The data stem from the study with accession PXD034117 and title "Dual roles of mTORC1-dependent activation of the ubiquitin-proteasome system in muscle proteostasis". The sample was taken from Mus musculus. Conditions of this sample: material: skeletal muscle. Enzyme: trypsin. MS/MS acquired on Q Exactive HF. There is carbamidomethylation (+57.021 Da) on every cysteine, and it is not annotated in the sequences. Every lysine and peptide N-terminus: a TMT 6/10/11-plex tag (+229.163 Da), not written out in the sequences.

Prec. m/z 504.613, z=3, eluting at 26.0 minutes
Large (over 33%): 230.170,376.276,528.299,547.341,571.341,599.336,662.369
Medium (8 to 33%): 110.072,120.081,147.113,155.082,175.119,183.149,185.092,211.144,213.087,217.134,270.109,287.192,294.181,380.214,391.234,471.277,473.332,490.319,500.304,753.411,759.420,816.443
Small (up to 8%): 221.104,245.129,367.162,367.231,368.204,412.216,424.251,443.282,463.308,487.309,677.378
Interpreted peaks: 376.28 (y(1) +K), 490.32 (y(2) +N), 547.34 (y(3) +G), 662.37 (y(4) +D), 759.42 (y(5) +P), 380.21 (y(5)^2+), 816.44 (y(6) +G), 287.19 (b(1) +G), 471.28 (b(3) +PS), 528.30 (b(4) +G), 599.34 (b(5) +A), 753.41 (b(7) +PG), 443.28 (a(3)), 500.30 (a(4)), 571.34 (a(5)), 155.08 (int(PG)), 185.09 (int(PS)), 213.09 (int(PD)), 270.11 (int(GPD)), 367.16 (int(PGPD)), 230.17 (cleaved tag)
Rank 1: GPSGAPGPDGNK (99%)
Mods: only the fixed ones | Theoretical neutral mass: 1510.8146 Da | Bonds covered: 10 of 11 | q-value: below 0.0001 | Source protein: Collagen alpha-2(I) chain (Col1a2, Q01149) | Order not fixed by the main ion series: P2-S3